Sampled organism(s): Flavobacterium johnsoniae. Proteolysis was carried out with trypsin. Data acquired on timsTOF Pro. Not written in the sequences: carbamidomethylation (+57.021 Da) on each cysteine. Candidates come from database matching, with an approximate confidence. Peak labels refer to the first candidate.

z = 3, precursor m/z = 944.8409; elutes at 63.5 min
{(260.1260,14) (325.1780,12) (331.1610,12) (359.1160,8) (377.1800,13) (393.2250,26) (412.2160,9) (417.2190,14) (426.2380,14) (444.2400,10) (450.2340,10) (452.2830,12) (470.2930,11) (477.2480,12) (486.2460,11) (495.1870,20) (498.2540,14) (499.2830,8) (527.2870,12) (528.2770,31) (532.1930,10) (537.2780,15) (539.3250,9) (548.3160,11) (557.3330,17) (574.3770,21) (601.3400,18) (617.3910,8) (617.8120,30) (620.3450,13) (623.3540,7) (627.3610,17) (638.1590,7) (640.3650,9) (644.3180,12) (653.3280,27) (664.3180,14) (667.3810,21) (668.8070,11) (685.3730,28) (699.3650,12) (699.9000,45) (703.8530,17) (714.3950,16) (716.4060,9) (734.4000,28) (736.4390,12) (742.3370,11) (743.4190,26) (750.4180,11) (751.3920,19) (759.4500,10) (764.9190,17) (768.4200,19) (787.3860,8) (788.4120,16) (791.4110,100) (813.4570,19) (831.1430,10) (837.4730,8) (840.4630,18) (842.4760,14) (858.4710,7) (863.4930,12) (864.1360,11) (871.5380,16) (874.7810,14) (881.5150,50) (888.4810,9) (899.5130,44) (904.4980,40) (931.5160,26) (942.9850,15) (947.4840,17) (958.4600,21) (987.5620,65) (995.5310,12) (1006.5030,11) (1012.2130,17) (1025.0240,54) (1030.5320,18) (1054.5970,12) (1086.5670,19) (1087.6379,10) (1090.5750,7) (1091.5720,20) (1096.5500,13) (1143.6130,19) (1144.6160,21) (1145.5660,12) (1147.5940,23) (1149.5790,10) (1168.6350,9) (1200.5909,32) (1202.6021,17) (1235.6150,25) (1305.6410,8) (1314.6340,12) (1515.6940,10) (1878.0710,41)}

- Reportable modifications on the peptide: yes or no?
  No, there is none to report.

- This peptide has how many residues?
  Peptide length = 28 residues.

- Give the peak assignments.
  393.23 y3 | 620.35 y5 | 734.40 y6 | 791.41 y7 | 904.50 y8 | 1090.58 y10 | 1147.59 y11 | 617.81 y12++ | 1305.64 y13 | 653.33 y13++ | 260.13 b3 | 331.16 b4 | 444.24 b5 | 557.33 b6 | 899.51 b9 | 537.28 y10-NH3++ | 644.32 y13-H2O++ | 426.24 b5-H2O | 539.33 b6-H2O | 667.38 b7-H2O | 768.42 b8-H2O | 881.52 b9-H2O

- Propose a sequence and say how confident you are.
  STAALLQTIPGFVVEASGGEIGNNLFAR
ID confidence: 0.99

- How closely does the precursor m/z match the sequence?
  The computed m/z is 944.8345; the error is therefore +6.7 ppm.

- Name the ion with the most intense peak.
  m/z 791.4110 = y7; the last 7 residues (GNNLFAR), charge 1+.